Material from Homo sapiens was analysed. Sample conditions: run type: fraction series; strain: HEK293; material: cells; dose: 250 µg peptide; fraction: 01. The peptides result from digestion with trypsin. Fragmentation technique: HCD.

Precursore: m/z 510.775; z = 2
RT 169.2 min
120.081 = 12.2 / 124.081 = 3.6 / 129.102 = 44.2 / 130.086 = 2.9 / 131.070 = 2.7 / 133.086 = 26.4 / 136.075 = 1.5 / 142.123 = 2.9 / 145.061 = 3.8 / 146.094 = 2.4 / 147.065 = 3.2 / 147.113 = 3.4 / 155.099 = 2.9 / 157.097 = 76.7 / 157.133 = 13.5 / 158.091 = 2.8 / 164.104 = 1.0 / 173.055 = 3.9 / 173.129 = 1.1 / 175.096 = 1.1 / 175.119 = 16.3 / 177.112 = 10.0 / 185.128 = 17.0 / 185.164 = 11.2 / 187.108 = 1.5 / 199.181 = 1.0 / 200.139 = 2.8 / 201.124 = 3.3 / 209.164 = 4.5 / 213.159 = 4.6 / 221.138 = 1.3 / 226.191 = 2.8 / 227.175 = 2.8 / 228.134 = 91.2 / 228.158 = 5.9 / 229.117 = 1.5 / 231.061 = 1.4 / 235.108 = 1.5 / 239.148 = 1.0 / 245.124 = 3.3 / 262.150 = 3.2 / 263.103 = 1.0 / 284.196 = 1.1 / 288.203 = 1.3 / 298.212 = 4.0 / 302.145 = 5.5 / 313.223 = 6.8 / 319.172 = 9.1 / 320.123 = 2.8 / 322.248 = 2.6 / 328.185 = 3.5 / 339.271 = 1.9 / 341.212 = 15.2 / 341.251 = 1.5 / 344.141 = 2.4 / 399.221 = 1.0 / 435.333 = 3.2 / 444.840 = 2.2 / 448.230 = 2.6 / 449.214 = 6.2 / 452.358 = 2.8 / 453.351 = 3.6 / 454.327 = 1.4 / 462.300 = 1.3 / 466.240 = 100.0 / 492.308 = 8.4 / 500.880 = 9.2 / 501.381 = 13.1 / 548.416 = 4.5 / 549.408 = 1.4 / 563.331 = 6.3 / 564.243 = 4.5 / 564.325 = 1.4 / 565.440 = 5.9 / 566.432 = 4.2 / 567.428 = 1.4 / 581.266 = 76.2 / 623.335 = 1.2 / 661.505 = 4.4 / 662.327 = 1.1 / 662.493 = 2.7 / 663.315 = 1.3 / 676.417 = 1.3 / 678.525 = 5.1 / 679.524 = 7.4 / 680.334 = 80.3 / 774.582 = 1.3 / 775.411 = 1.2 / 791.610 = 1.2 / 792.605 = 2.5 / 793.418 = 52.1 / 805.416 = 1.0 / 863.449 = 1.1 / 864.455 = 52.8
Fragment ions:
  120.081 Imm-F
  129.102 a1
  145.061 internal-GS
  157.097 b1
  157.133 internal-AL-CO
  158.091 y1-NH3
  175.119 y1
  185.128 internal-AL
  185.164 internal-LV-CO
  200.139 a2
  213.159 internal-LV
  228.134 b2
  235.108 internal-DF-CO
  245.124 y2-NH3
  262.150 y2
  263.103 internal-DF
  284.196 internal-ALV
  302.145 y3-NH3
  313.223 a3
  319.172 y3
  320.123 internal-DFG
  328.185 internal-LVD
  399.221 internal-ALVD
  448.230 y4-H2O
  449.214 y4-NH3
  466.240 y4
  564.243 y5-NH3
  581.266 y5
  662.327 y6-H2O
  663.315 y6-NH3
  680.334 y6
  775.411 y7-H2O
  793.418 y7
  864.455 y8
Best match: (+43.01)-LALVDFGSR (almost certain, 99%)
Modifications: carbamylation on the N-terminus | Explained intensity: 76% | Cleavages seen: 8 of 8 | Protein: Glutamyl-tRNA(Gln) amidotransferase subunit C, mitochondrial (GATC, O43716) | Protein's organism: Homo sapiens | Residues whose order the peaks leave open: none